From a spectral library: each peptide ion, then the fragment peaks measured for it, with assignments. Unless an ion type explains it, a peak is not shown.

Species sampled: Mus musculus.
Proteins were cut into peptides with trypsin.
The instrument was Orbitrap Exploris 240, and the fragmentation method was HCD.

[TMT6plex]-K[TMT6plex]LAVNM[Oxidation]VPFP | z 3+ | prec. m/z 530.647
```
• {116.069, 35} "y1"
• {120.079, 2} "immonium F"
• {230.166, 2} "tag ion"
• {245.125, 9} "y2-H2O"
• {263.135, 3} "y2"
• {350.754, 2} "b2++"
• {360.186, 1} "y3"
• {386.272, 17} "b3++"
• {435.806, 20} "b4++"
• {492.826, 100} "b5++"
• {566.343, 34} "b6++"
• {587.418, 2} "b1"
• {615.877, 3} "b7++"
• {700.500, 2} "b2"
• {771.536, 3} "b3"
• {870.603, 3} "b4"
• {984.643, 6} "b5"
• {1067.680, 2} "b6-CH4SO"
```
Reliability: very strong, 99%